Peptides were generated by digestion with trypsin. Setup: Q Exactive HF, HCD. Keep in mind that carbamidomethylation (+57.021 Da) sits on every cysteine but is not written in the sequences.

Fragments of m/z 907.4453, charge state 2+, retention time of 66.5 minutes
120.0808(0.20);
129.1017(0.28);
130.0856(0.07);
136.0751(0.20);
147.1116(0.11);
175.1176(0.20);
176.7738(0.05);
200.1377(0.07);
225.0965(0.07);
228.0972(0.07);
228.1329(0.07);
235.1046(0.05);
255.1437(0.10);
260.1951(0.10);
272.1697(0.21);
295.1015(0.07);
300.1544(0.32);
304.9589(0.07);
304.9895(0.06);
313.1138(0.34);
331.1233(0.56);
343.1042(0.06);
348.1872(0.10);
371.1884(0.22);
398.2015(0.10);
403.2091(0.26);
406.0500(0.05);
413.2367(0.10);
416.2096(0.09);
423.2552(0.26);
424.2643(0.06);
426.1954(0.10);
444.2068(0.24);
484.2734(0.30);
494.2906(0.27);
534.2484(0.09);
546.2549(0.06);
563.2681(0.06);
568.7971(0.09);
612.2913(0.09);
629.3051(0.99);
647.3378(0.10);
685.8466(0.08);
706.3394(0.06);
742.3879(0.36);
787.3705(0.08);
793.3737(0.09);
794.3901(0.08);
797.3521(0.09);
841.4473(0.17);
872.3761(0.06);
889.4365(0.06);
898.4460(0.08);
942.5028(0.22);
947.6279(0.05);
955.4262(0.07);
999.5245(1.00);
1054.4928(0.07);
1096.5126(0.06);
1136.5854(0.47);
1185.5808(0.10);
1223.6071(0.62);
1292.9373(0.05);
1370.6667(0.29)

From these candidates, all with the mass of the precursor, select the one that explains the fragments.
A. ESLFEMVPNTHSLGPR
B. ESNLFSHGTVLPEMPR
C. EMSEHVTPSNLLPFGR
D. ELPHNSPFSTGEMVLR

B. Matched b and y ions by option: 2 for A, 18 for B, 1 for C and 4 for D.

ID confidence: 99%
Assignments: y1 = 175.1176, y2 = 272.1697, y3 = 403.2091, y5 = 629.3051, y6 = 742.3879, y7 = 841.4473, y8 = 942.5028, y9 = 999.5245, y10 = 1136.5854, y10²⁺ = 568.7971, y11 = 1223.6071, y12 = 1370.6667, y12²⁺ = 685.8466, b3 = 331.1233, b4 = 444.2068, b8 = 872.3761, b11 = 1185.5808, b13²⁺ = 706.3394, y2-NH3 = 255.1437, b3-H2O = 313.1138, b4-H2O = 426.1954, b7-H2O = 797.3521, b9-H2O = 955.4262, b10-H2O = 1054.4928, a4 = 416.2096, precursor-H2O²⁺ = 898.4460, int NL-CO = 200.1377, int SH = 225.0965, int NL = 228.1329, int FS = 235.1046, int LFS = 348.1872, imm F = 120.0808